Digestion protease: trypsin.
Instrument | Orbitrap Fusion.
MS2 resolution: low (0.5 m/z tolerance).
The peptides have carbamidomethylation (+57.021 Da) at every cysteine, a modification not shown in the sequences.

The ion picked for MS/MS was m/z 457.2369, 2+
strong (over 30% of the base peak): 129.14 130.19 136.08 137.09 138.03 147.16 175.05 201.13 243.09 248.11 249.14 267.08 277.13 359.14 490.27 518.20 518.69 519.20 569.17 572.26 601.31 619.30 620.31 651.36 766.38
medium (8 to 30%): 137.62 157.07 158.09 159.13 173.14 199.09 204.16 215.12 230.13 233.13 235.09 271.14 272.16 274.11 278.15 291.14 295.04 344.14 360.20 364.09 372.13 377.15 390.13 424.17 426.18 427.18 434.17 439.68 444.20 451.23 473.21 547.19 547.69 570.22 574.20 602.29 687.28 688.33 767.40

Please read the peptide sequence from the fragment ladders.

Neutral mass 912.459 Da (precursor m/z 457.2369, 2+).

y fragments, read from the C-terminus, starting with one water and one proton (19.018):
y1 147.16: +128.14 = K/Q
y2 248.11: +100.95 = T
y3 377.15: +129.04 = E
y4 490.27: +113.12 = L/I
y5 619.30: +129.03 = E
y6 766.38: +147.08 = F
Delta (MH+ - last y): 147.09 = F

From the N-terminus, the b series, with one proton (1.007) as its origin:
b2 295.04: +294.03 = a gap that may be F + F, or F + M(+15.99), or M + Y, or M(+15.99) + M(+15.99) (this step gives no order)
b3 424.17: +129.13 = E

The peptide matched here is FFELETK; its mass is calculated as 912.459 Da. These steps cannot tell L from I or K from Q.

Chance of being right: 99%
Marked peaks: 147.16 -> y1; 230.13 -> y2-H2O; 248.11 -> y2; 267.08 -> a2; 277.13 -> b2-H2O; 295.04 -> b2; 377.15 -> y3; 424.17 -> b3; 473.21 -> y4-NH3; 490.27 -> y4; 519.20 -> b4-H2O; 619.30 -> y5; 620.31 -> y5 M+1; 766.38 -> y6